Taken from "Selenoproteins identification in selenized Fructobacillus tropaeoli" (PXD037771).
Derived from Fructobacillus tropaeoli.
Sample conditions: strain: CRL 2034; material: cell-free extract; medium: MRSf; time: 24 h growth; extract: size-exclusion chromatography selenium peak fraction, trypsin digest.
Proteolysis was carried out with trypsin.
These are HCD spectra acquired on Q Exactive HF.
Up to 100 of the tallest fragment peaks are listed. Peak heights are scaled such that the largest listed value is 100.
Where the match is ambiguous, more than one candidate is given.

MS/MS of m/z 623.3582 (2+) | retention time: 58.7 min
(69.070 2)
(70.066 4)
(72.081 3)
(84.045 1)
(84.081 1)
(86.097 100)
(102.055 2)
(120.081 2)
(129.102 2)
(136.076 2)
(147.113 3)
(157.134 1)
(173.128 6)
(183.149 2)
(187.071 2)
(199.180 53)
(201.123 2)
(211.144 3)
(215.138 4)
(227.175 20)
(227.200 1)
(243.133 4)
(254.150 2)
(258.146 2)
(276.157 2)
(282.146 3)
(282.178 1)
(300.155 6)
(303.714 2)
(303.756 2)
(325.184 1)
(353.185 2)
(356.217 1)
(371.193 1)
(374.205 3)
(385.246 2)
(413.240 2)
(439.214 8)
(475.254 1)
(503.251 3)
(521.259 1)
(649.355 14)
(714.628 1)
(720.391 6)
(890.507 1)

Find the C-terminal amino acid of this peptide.
Lysine, i.e. K.

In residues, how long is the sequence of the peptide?
The peptide is 11 residues long.

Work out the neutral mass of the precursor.
1244.702 Da; that is (m/z − 1.00728) times 2.

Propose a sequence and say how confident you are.
- ILEGIAPLYEK, high, 99%

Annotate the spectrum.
[(70.066, "immonium P"), (84.045, "immonium E-H2O"), (84.081, "immonium K-NH3"), (86.097, "immonium L/I"), (102.055, "immonium E"), (129.102, "y1-H2O+"), (136.076, "immonium Y"), (147.113, "y1+"), (183.149, "int PL-CO"), (187.071, "int EG"), (199.180, "a2+"), (211.144, "int PL"), (215.138, "int LE-CO"), (227.175, "b2+"), (243.133, "int LE"), (258.146, "y2-H2O+"), (276.157, "y2+"), (282.146, "int LEG-H2O"), (300.155, "int LEG"), (325.184, "y5++"), (356.217, "b3+"), (371.193, "int EGIA"), (374.205, "int PLY"), (385.246, "a4+"), (413.240, "b4+"), (439.214, "y3+"), (503.251, "int PLYE"), (649.355, "y5+"), (720.391, "y6+"), (890.507, "y8+")]